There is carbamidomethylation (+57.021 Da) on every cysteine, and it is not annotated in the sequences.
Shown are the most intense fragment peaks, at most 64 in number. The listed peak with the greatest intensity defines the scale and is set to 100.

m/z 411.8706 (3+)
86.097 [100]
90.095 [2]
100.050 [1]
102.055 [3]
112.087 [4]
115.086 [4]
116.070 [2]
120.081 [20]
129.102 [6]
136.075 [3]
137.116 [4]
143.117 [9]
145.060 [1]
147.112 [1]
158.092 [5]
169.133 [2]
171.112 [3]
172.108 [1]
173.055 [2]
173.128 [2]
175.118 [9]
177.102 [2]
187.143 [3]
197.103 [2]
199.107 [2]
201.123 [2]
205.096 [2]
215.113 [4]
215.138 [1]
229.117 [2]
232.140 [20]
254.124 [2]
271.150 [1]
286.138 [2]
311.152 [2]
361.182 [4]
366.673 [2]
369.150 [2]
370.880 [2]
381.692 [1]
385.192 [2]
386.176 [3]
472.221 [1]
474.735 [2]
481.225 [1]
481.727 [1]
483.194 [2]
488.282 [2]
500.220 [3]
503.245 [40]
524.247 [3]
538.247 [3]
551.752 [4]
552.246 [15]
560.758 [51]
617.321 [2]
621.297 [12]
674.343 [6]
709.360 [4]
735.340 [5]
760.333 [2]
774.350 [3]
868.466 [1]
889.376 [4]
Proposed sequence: LN(+0.98)GGRNPYEGR 99%
Mods: deamidation on N2 | Elemental formula: C51H80N18O18 | Cleavages seen: 9 of 10 | Measured neutral mass: 1232.590 Da
Interpreted peaks:
| m/z | ion |
|---|---|
| 86.097 | imm L/I |
| 560.758 | y10^2+ |
| 503.245 | y9^2+ |
| 232.140 | y2 |
| 552.246 | y10-NH3^2+ |
| 621.297 | y5 |
| 175.118 | y1 |
| 735.340 | y6 |
| 158.092 | y1-NH3 |
| 112.087 | imm R-NH3 |
| 551.752 | y10-H2O^2+ |
| 361.182 | y3 |
| 215.113 | y2-NH3 |
| 524.247 | y4 |
| 386.176 | int N(+0.98)GGR |
| 102.055 | imm E |
| 136.075 | imm Y |
| 173.055 | int N(+0.98)G |
| 286.138 | b3 |
| 201.123 | a2 |
| 229.117 | b2 |
| 311.152 | y5^2+ |
| 474.735 | y8^2+ |
| 385.192 | int GGRN |
| 271.150 | int RN |
| 145.060 | int N(+0.98)G-CO |

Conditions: This one is from Homo sapiens. The sample: strain: MDA-MB-231; material: conditioned medium (secretome); method: SILAC, Q Exactive. The protease used was trypsin. Ions fragmented via HCD.